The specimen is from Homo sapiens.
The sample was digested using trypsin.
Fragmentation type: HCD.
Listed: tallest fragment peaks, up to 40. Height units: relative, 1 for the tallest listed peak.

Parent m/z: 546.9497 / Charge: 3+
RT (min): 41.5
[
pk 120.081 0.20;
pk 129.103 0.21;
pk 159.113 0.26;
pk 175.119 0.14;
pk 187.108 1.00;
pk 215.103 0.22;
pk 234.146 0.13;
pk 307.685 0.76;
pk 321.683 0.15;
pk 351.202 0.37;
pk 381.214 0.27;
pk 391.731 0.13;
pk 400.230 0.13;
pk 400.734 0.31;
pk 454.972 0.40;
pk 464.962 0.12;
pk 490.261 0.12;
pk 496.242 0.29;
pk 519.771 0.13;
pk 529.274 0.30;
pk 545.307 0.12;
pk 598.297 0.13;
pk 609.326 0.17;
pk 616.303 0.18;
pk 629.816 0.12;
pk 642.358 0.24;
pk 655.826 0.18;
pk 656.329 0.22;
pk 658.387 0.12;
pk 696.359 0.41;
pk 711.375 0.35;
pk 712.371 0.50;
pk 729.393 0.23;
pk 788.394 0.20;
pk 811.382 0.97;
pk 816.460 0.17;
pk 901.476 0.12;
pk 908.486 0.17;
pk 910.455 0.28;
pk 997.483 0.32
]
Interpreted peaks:
y2: 234.15
y3: 381.21
y4: 496.24
y5: 609.33
y6: 696.36
y7: 811.38
y8: 910.46
y9: 997.48
b3: 400.23
b4: 529.27
b5: 642.36
b5++: 321.68
b6: 729.39
b11++: 629.82
y1-H2O: 129.10
b6-H2O: 711.38
b6-NH3: 712.37
SV-CO internal: 159.11
SV internal: 187.11
VD internal: 215.10
imm. F: 120.08
Peptide matches:
1. RKDEISVDSLDFSK | high
Mods: none
Formula: C70H115N19O26
Theoretical neutral mass: 1637.8261 Da
Precursor mass error: +0.7 ppm
Explained intensity: 62%
Neutral mass: 1637.827 Da
Residues the ladder does not order: R1-D3, S13-K14